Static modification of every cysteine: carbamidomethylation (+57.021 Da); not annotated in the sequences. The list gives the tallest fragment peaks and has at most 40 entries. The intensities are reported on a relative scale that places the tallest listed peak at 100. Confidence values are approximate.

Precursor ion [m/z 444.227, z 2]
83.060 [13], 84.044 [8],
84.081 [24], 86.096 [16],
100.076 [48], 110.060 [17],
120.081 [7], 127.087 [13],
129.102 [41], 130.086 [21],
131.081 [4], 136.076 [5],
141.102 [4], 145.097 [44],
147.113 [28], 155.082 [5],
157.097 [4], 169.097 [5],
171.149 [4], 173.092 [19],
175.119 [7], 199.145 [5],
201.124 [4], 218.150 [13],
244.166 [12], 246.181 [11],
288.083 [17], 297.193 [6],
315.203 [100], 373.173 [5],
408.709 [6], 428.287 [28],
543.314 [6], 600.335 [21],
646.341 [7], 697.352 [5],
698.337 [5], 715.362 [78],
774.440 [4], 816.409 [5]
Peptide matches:
1) ATN[Deamidated]GDLPAK: 99%
Formula: C37H62N10O15
Monoisotopic mass: 886.4396 Da
Bonds covered: 8 of 8
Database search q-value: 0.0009
Protein: Uncharacterized protein (KIW84_074098, A0A9D4VSV0)
Species: Pisum sativum
Observed mass: 886.439 Da
Fragment ions:
| m/z | ion |
|---|---|
| 84.081 | imm(K-NH3) |
| 86.096 | imm(L/I) |
| 129.102 | y1-H2O |
| 130.086 | y1-NH3 |
| 141.102 | internal PA-CO |
| 145.097 | a2 |
| 147.113 | y1 |
| 155.082 | b2-H2O |
| 169.097 | internal PA |
| 173.092 | b2 |
| 201.124 | y2-NH3 |
| 218.150 | y2 |
| 288.083 | internal N[Deamidated]GD |
| 297.193 | y3-H2O |
| 315.203 | y3 |
| 408.709 | y8++ |
| 428.287 | y4 |
| 543.314 | y5 |
| 600.335 | y6 |
| 697.352 | y7-H2O |
| 698.337 | y7-NH3 |
| 715.362 | y7 |
| 816.409 | y8 |

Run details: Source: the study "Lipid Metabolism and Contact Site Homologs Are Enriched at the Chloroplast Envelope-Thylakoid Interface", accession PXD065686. Sample: Lathyrus oleraceus. Conditions of this sample: material: chloroplast membrane fraction; extract: sucrose gradient membrane fraction, in-gel tryptic digest. Digestion protease: trypsin. Source instrument: Orbitrap Eclipse.